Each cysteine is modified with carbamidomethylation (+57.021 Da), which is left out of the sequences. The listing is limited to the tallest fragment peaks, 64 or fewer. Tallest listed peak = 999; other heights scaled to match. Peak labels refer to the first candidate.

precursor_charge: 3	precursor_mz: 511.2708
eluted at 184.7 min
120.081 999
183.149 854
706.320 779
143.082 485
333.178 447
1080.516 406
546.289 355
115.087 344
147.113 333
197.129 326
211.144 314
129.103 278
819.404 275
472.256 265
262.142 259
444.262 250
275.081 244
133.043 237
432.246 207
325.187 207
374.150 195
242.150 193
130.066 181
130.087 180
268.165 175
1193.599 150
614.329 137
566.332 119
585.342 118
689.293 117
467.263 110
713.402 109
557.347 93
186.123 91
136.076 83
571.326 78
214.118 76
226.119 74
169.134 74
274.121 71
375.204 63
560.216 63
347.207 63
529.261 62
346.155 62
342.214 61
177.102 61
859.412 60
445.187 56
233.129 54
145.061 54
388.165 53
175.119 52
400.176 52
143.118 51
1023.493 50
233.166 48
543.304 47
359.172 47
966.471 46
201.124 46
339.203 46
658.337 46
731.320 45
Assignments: 147.11 (y1 +K) | 262.14 (y2 +D) | 333.18 (y3 +A) | 432.25 (y4 +V) | 546.29 (y5 +N) | 706.32 (y6 +C) | 819.40 (y7 +L) | 966.47 (y8 +F) | 1023.49 (y9 +G) | 1080.52 (y10 +G) | 1193.60 (y11 +L) | 143.08 (b2 +AA) | 242.15 (b3 +V) | 339.20 (b4 +P) | 566.33 (b7 +LGG) | 713.40 (b8 +F) | 129.10 (y1-H2O) | 130.09 (y1-NH3) | 529.26 (y5-NH3) | 689.29 (y6-NH3) | 115.09 (a2) | 169.13 (internal VP-CO) | 183.15 (internal PL-CO) | 186.12 (internal NV-CO) | 197.13 (internal VP) | 211.14 (internal PL) | 214.12 (internal NV) | 268.17 (internal AVP) | 274.12 (internal LC) | 275.08 (internal CN) | 325.19 (internal PLGG) | 374.15 (internal CNV) | 375.20 (internal LGGF) | 388.17 (internal LCN) | 445.19 (internal CNVA) | 472.26 (internal PLGGF) | 585.34 (internal PLGGFL) | 120.08 (Imm-F) | 133.04 (Imm-C(cam))
Suggested sequence: AAVPLGGFLCNVADK - 99%
Mods: only the fixed ones
Chemical formula: C68H110N18O20S
Calculated monoisotopic mass: 1530.7864 Da
Error: +2.7 ppm
From protein: FAST kinase domain-containing protein 5, mitochondrial (FASTKD5, Q7L8L6)
Protein's organism: Homo sapiens
Observed mass: 1530.791 Da

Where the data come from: The sample was taken from Homo sapiens. Conditions of this sample: material: cell line; strain: CAOV3. The sample was digested using trypsin. Fragmented by HCD.